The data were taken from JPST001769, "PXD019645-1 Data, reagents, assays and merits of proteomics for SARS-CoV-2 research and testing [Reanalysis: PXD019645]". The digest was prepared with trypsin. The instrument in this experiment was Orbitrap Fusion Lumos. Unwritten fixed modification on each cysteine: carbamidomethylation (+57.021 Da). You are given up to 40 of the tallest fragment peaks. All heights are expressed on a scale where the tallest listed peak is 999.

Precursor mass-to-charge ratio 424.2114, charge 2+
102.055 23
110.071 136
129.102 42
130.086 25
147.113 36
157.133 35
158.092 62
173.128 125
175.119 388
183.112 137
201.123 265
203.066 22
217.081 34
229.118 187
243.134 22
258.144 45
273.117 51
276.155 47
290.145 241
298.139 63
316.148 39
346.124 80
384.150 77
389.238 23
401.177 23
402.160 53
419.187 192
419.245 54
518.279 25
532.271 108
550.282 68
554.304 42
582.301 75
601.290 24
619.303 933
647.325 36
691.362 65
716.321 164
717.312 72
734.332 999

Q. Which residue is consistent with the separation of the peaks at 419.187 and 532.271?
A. The spacing of 113.084 matches leucine or isoleucine (L/I), whose residue mass is 113.084.

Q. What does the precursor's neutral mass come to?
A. 846.408 Da; that is (m/z − 1.00728) times 2.

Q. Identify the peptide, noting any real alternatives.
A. IDSIEDR
Posterior probability: 0.99

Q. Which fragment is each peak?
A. y1 175.119, y2 290.145, y3 419.187, y4 532.271, y5 619.303, y6 734.332, b2 229.118, b3 316.148, y1-NH3 158.092, y2-NH3 273.117, y3-H2O 401.177, y3-NH3 402.160, y5-H2O 601.290, y6-H2O 716.321, b3-H2O 298.139, a2 201.123, internal-DS 203.066, internal-IE 243.134, E immonium 102.055

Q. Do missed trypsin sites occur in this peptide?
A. Zero.

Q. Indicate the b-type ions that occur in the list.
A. b2 and b3.